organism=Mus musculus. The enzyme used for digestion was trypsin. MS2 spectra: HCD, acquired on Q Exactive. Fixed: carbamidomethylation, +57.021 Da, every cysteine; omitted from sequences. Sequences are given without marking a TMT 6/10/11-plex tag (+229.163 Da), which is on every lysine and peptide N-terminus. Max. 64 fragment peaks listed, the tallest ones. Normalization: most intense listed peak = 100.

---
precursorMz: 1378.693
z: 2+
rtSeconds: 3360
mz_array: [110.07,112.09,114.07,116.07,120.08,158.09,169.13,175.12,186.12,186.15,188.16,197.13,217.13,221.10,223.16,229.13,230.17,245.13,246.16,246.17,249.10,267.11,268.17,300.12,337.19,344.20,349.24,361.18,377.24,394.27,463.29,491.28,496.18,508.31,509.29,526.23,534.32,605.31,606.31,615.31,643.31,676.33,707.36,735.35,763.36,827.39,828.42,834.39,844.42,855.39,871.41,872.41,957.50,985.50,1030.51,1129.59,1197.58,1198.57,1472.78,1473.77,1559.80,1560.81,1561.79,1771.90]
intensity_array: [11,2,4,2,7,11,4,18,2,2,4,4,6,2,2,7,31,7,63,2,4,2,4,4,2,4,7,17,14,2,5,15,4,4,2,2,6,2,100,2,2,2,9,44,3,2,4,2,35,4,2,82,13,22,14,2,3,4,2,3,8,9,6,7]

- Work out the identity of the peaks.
  - 175.12: y1
- 246.16: y2
- 361.18: y3
- 676.33: y6
- 763.36: y7
- 834.39: y8
- 1030.51: y10
- 1129.59: y11
- 1472.78: y14
- 1559.80: y15
- 1771.90: y17
- 377.24: b1
- 491.28: b2
- 606.31: b3
- 735.35: b4
- 872.41: b5
- 985.50: b6
- 1197.58: b8
- 158.09: y1-NH3
- 229.13: y2-NH3
- 855.39: b5-NH3
- 349.24: a1
- 463.29: a2
- 707.36: a4
- 844.42: a5
- 957.50: a6
- 169.13: internal VP-CO
- 197.13: internal VP
- 217.13: internal PF-CO
- 245.13: internal PF
- 249.10: internal EH-H2O
- 267.11: internal EH
- 268.17: internal PVA
- 300.12: internal PDS
- 344.20: internal PFV
- 496.18: internal NDEH
- 643.31: internal PDSPFV
- 110.07: imm. H
- 112.09: imm. R-NH3
- 120.08: imm. F
- 230.17: intact tag
- 1198.57: b8 isotope
- 1560.81: y15 isotope

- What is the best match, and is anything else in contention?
  FNDEHIPDSPFVVPVASLSDDAR
Certainty: almost certain
Other candidates: nothing close

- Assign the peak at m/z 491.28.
  At m/z 491.28: b2, corresponding to the first 2 residues (FN), charge 1+.